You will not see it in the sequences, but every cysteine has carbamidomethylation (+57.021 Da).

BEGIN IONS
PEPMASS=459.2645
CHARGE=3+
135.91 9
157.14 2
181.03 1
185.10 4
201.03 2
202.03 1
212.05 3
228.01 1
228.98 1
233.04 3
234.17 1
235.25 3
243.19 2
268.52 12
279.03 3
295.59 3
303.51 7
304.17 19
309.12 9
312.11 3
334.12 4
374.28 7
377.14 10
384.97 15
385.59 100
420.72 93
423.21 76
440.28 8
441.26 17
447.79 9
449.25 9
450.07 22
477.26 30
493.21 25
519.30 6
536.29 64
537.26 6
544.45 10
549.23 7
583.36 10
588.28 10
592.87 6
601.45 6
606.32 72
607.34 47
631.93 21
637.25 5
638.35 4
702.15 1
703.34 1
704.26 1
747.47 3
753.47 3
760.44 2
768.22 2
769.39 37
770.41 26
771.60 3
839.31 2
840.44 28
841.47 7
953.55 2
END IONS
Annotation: y2 +QR(+6) = 309.12, y3 +N = 423.21, y3++ = 212.05, y4 +I = 536.29, b4 = 493.21, b5 +I = 606.32, b6 +Y = 769.39, b7 +A = 840.44, b7++ = 420.72, b8 +I = 953.55, b8++ = 477.26, y4-NH3 = 519.30, b2-H2O = 233.04, b5-H2O = 588.28, y5++ or b5++ = 304.17, y6++ or b6++ = 385.59, immonium Y = 135.91, y4 isotope = 537.26, b7 isotope = 841.47
First choice: HLEIIYAINQR(+6), firm, 99%
Chemical formula: C56[13C]6H100N18O17 | Theoretical neutral mass: 1374.7715 Da | Intensity explained: 66% | Bonds covered: 6 of 10 | From protein: Glycogen phosphorylase, brain form (PYGB, P11216) | Protein's organism: Homo sapiens | Precursor neutral mass: 1374.772 Da | Order not shown by the fragments: H1-I4, Q10-R11

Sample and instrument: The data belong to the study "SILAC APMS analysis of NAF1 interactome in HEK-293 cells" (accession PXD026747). Sampled organism(s): Homo sapiens. Cleavage enzyme: trypsin. The peptides were measured on LTQ Orbitrap Elite. Expect fragment mass errors of up to 0.5 m/z.